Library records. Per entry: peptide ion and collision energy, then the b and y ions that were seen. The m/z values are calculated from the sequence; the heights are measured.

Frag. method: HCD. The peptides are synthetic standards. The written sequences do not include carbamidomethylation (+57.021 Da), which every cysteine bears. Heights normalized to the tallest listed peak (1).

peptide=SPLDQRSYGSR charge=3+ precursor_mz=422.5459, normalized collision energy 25
185.092 : 0.12 <b2+>
298.176 : 0.02 <b3+>
319.172 : 0.03 <y3+>
363.188 : 0.01 <y6++>
413.203 : 0.06 <b4+>
427.217 : 0.75 <y7++>
482.236 : 0.02 <y4+>
484.731 : 0.52 <y8++>
541.262 : 1.00 <b5+>
546.259 : 0.02 <b10++>
569.268 : 0.02 <y5+>
589.799 : 0.25 <y10++>

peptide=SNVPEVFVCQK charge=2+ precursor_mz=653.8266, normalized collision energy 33
147.113 : 0.13 <y1+>
202.082 : 1.00 <b2+>
275.171 : 0.03 <y2+>
301.151 : 0.10 <b3+>
435.202 : 0.17 <y3+>
503.755 : 0.28 <y8++>
534.270 : 0.09 <y4+>
553.289 : 0.02 <y9++>
681.339 : 0.16 <y5+>
780.407 : 0.15 <y6+>
909.450 : 0.08 <y7+>
1006.503 : 0.53 <y8+>
1032.482 : 0.01 <b9+>
1105.571 : 0.02 <y9+>

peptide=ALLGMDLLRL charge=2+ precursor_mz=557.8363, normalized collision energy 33
185.128 : 0.31 <b2+>
288.203 : 0.04 <y2+>
298.213 : 0.02 <b3+>
355.234 : 0.02 <b4+>
380.723 : 0.01 <y6++>
401.287 : 0.06 <y3+>
465.776 : 0.01 <y8++>
514.371 : 0.16 <y4+>
629.398 : 0.22 <y5+>
760.439 : 0.17 <y6+>
817.460 : 1.00 <y7+>
930.544 : 0.57 <y8+>